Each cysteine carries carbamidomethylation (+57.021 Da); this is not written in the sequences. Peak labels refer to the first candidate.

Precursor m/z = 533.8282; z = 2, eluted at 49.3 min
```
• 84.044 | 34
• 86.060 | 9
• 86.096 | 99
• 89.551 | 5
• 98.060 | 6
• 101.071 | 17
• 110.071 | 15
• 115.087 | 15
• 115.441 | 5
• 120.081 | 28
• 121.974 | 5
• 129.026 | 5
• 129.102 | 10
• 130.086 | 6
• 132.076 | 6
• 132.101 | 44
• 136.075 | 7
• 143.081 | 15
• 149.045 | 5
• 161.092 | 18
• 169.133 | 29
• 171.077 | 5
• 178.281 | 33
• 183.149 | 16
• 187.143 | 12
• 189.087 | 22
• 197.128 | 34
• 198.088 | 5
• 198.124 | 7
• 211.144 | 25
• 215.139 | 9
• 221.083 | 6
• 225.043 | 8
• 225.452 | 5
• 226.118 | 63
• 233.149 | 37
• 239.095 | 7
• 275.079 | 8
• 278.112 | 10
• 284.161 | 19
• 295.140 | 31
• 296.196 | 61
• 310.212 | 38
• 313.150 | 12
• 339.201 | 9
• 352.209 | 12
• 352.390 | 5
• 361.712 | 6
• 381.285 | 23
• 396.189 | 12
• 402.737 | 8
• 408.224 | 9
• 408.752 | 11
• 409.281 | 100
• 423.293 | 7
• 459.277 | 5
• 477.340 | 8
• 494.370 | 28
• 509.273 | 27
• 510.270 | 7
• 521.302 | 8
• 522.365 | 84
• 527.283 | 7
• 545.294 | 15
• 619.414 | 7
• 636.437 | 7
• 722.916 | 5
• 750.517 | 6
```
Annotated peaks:
- 409.281: b4
- 86.096: immonium L/I
- 522.365: b5
- 296.196: int PVV
- 132.101: y1
- 310.212: b3
- 233.149: y2
- 84.044: immonium Q-NH3
- 295.140: int PQS-H2O
- 494.370: a5
- 211.144: b2
- 381.285: a4
- 101.071: immonium Q
- 183.149: a2
- 545.294: y5
- 313.150: int PQS
- 215.139: y2-H2O
- 339.201: int LPQ
- 527.283: y5-H2O
- 619.414: b6
Match: LPVVLPQSTL
Assignment confidence: secure, 99%
Modifications: none
Monoisotopic mass: 1065.6434 Da
Error: -1.5 ppm
Share of listed intensity explained: 55%
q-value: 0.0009
Protein's organism: Homo sapiens
Specificity: one end was not made by the enzyme
Order not shown by the fragments: L1-P2, Q7-S8

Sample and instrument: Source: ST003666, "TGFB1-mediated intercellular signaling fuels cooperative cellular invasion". The analysed material came from Homo sapiens. The sample: material: conditioned medium; strain: leader subpopulation. The protein sample was treated with trypsin for digestion. MS2 spectra: HCD, acquired on Thermo Orbitrap Fusion Lumos Tribrid.